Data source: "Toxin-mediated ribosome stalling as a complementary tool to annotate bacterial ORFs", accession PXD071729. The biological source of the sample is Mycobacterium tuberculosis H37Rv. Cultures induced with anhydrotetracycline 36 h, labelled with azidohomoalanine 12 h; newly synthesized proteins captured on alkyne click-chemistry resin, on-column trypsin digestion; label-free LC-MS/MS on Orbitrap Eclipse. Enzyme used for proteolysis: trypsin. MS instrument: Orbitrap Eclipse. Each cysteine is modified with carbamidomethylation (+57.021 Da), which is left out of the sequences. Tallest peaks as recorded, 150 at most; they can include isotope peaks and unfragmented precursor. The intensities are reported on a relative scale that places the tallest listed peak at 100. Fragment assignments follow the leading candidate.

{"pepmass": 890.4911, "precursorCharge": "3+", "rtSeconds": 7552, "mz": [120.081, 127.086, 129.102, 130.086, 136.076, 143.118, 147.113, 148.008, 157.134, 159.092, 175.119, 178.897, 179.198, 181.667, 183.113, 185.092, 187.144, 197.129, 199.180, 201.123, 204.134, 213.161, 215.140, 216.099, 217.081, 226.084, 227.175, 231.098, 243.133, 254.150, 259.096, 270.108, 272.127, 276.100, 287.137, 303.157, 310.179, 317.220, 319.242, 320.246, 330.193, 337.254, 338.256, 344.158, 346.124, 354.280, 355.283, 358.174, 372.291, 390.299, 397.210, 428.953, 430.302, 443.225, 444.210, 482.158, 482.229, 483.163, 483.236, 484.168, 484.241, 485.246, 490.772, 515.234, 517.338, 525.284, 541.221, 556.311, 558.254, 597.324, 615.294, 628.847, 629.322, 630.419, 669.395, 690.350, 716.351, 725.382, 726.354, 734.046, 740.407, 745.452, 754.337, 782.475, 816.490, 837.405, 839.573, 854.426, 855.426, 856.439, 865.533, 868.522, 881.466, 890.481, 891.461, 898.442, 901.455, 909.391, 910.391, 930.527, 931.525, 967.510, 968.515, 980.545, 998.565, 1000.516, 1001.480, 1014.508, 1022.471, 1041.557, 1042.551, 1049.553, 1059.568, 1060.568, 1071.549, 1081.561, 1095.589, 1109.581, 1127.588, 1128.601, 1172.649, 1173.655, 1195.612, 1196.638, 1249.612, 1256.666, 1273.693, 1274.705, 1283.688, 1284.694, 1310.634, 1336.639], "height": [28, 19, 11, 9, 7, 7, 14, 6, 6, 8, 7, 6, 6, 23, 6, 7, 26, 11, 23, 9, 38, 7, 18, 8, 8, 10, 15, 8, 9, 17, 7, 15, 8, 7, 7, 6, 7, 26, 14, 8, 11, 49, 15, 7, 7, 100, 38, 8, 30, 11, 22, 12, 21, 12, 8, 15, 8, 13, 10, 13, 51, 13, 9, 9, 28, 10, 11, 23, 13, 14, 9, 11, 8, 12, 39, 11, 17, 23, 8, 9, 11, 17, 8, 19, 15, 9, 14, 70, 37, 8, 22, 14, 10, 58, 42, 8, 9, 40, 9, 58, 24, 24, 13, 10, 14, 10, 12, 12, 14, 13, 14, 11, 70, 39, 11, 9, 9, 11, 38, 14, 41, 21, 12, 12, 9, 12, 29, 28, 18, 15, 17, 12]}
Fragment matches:
147.113 → y1
204.134 → y2
317.220 → y3
430.302 → y4
517.338 → y5
630.419 → y6
745.452 → y7
816.490 → y8
930.527 → y9
1059.568 → y10
1172.649 → y11
1273.693 → y12
227.175 → b2
669.395 → b7
782.475 → b8
998.565 → b10
1127.588 → b11
1283.688 → b13
129.102 → y1-H2O
130.086 → y1-NH3
1041.557 → y10-H2O
1042.551 → y10-NH3
1256.666 → y12-NH3
628.847 → y12-NH3²⁺
980.545 → b10-H2O
1109.581 → b11-H2O
199.180 → a2
216.099 → int. TGG
344.158 → int. TGGQ
346.124 → int. SEE
931.525 → y9 M+1
1060.568 → y10 M+1
1128.601 → b11 M+1
1173.655 → y11 M+1
1274.705 → y12 M+1
1284.694 → b13 M+1
Hits:
  ILTGGQVISEEVGLTLENADLSLLGK: very strong
Modifications: none
Mass error: -0.8 ppm
Matched intensity: 35%
Protein: Chaperonin GroEL 2 (groEL2, P9WPE7)
Residues: 292-317
Protein's organism: Mycobacterium tuberculosis
Neutral mass: 2668.451 Da